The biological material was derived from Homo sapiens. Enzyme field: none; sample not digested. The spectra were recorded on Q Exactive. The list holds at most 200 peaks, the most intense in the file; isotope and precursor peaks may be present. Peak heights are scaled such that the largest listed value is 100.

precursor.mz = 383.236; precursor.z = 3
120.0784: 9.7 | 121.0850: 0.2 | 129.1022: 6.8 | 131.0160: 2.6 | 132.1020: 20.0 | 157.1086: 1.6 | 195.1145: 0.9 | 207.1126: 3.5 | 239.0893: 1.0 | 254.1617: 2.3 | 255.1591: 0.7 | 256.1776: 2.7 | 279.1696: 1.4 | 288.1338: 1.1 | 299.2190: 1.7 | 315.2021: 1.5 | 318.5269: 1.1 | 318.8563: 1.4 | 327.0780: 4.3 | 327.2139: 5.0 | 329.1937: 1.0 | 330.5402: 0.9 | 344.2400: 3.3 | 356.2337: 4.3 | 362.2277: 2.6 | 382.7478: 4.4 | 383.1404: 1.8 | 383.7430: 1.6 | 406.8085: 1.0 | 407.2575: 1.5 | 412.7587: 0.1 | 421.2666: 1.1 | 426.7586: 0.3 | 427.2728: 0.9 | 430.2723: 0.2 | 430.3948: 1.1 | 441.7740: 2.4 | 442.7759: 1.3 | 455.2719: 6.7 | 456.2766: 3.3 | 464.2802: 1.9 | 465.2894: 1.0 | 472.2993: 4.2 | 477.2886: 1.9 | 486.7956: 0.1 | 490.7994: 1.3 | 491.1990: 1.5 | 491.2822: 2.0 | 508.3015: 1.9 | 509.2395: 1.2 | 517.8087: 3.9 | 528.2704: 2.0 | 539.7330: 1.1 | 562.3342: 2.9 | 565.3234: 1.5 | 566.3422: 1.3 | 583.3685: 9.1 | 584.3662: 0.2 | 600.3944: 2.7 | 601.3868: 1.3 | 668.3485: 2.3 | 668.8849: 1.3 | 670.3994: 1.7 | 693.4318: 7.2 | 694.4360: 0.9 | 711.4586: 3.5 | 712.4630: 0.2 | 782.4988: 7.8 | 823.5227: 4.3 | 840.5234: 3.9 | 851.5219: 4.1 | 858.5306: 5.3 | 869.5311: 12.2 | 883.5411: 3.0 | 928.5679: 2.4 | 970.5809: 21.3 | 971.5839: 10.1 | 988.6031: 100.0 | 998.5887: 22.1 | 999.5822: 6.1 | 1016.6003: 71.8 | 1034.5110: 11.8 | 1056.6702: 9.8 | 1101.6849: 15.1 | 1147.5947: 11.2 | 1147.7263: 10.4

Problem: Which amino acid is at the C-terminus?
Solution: Residue: leucine or isoleucine (L/I).

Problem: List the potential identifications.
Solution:
- RVAQKKASFL: near certain

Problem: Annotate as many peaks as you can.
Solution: y1 = 132.10, y2 = 279.17, y6 = 693.43, b2 = 256.18, b3 = 327.21, b4 = 455.27, b5 = 583.37, b6 = 711.46, b6(2+) = 356.23, b7 = 782.50, b8 = 869.53, b9 = 1016.60, b2-NH3(2+) = 120.08, b5-NH3 = 566.34, b8-H2O = 851.52, b8-NH3(2+) = 426.76, b9-H2O = 998.59, a3 = 299.22, a9 = 988.60, b4 isotope = 456.28, b5 isotope = 584.37, y6 isotope = 694.44, b6 isotope = 712.46

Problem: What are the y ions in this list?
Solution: y1, y2 and y6.